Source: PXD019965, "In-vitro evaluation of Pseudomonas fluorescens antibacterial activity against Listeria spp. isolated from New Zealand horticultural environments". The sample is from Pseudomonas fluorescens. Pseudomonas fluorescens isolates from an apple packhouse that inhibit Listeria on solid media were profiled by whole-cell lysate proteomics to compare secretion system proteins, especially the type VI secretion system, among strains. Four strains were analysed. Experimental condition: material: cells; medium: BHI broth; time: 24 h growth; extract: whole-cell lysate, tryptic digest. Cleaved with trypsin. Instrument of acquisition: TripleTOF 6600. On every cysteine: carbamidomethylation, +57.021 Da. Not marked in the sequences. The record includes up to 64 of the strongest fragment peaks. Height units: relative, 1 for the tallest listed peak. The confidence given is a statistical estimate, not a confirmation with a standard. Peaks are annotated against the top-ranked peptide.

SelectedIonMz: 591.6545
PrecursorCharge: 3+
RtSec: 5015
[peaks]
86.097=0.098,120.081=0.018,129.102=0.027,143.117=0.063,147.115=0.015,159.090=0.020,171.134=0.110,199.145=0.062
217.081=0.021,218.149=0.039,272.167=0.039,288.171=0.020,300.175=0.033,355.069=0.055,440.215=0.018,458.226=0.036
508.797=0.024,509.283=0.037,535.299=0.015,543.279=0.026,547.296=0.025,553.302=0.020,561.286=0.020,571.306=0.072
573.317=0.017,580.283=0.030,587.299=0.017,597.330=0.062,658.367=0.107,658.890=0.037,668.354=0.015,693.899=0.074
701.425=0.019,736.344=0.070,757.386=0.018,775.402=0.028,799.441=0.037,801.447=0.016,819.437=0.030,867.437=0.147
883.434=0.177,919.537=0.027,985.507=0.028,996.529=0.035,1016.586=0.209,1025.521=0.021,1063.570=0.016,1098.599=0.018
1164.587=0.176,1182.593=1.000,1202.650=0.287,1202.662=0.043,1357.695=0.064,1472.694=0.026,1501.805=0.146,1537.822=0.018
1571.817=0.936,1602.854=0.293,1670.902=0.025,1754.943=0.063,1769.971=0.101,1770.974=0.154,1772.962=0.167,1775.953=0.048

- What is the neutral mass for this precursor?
  1771.942 Da, where the mass equals 3 times (m/z − 1.00728).

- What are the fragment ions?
  y1 +K	147.115
y2 +A	218.149
y6	701.425
y8 +FA	919.537
y9 +P	1016.586
y9^2	508.797
y10^2 +E	573.317
y11 +G	1202.650
y12^2 +L	658.367
y13^2 +A	693.899
y14 +D	1501.805
y15 +T	1602.854
b5	458.226
b6 +L	571.306
b8 +GE	757.386
y1-H2O	129.102
b5-H2O	440.215
b6-H2O	553.302
b15-H2O	1537.822
a2	143.117
prec	1772.962
imm(L/I)	86.097
imm(F)	120.081

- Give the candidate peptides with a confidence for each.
  1) GLTDALGEPFAIRVDAK - 0.99

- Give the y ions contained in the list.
  y1, y2, y6, y8, y9, y10, y11, y12, y13, y14 and y15.

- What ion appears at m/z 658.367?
  The ion observed at m/z 658.367 is y12^2. It represents the last 12 residues (LGEPFAIRVDAK), charge 2+.